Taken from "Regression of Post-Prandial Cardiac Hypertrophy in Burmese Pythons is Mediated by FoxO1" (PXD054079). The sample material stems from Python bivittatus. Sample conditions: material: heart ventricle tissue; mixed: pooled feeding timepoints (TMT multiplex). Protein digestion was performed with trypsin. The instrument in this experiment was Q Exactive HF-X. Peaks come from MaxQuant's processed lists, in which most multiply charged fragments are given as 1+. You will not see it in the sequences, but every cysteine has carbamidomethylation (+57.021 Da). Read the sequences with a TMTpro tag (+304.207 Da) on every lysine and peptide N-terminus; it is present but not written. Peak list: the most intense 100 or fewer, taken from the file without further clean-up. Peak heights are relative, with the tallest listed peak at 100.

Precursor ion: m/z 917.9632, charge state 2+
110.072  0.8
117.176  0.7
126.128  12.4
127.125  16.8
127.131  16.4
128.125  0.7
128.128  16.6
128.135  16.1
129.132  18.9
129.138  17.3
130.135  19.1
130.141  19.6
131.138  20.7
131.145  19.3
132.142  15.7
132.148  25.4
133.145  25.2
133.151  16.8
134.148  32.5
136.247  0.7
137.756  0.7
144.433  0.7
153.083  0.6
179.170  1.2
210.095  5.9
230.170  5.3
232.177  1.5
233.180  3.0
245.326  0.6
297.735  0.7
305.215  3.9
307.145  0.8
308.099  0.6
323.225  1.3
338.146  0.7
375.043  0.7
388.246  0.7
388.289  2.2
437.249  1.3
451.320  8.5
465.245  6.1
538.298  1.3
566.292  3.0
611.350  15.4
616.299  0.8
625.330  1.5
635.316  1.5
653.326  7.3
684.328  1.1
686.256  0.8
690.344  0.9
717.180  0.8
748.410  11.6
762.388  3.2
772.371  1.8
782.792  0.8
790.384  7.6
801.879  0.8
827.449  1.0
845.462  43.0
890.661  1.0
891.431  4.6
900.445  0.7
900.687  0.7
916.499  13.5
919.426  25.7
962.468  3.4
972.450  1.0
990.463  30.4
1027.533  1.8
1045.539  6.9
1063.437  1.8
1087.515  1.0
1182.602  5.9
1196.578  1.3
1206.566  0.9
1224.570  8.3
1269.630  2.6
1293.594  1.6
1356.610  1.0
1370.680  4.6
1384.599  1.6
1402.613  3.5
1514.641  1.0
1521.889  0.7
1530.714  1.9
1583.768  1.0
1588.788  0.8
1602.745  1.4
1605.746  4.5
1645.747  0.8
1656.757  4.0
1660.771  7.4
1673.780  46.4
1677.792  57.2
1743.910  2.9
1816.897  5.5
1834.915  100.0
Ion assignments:
451.320 y1 +K
611.350 y2 +C
748.410 y3 +H
845.462 y4 +P
1045.539 y6 +EA
1182.602 y7 +H
1269.630 y8 +S
635.316 y8 2+
1370.680 y9 +T
465.245 b1 +C
566.292 b2 +T
653.326 b3 +S
790.384 b4 +H
990.463 b6 +EA
1087.515 b7 +P
1224.570 b8 +H
1384.599 b9 +C
827.449 y4-H2O
1027.533 y6-H2O
772.371 b4-H2O
972.450 b6-H2O
1206.566 b8-H2O
437.249 a1
538.298 a2
625.330 a3
762.388 a4
962.468 a6
1196.578 a8
1356.610 a9
1834.915 precursor
338.146 internal-HEA
110.072 imm H
305.215 cleaved tag
126.128 reporter
127.125 reporter
127.131 reporter
128.125 reporter
128.128 reporter
128.135 reporter
129.132 reporter
129.138 reporter
130.135 reporter
130.141 reporter
131.138 reporter
131.145 reporter
132.142 reporter
132.148 reporter
133.145 reporter
133.151 reporter
134.148 reporter
Candidate peptides:
  CTSHEAPHCK - 99%
Formula: C64[13C]14H125N19[15N]4O23S2 | Calculated monoisotopic mass: 1833.9111 Da | Error: +0.4 ppm | Matched intensity: 73% | Bond coverage: 8 of 9 | Protein match: Four and a half LIM domains protein 1 (FHL1, A0A9F2NR56) | Protein positions: 109-118 | Protein's organism: Python bivittatus | Precursor neutral mass: 1833.912 Da | Residues the ladder does not order: E5-A6